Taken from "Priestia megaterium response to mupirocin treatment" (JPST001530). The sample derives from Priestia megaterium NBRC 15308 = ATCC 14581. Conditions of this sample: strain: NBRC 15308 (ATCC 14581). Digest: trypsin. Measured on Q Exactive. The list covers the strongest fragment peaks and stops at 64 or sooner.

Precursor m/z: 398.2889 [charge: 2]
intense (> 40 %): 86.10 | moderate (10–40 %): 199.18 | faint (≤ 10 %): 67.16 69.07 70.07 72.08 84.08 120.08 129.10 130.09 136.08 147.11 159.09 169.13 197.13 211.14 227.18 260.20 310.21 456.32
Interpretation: LILPVLK [fairly confident]
Elemental formula: C40H74N8O8 | Monoisotopic mass: 794.5630 Da | Precursor error: +0.4 ppm | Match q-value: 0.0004
Peak labels:
immonium P	70.07
immonium V	72.08
immonium K-NH3	84.08
immonium L/I	86.10
y1-H2O	129.10
y1-NH3	130.09
y1	147.11
internal-PV-CO	169.13
internal-PV	197.13
a2	199.18
internal-LP	211.14
b2	227.18
y2	260.20
internal-LPV	310.21
y4	456.32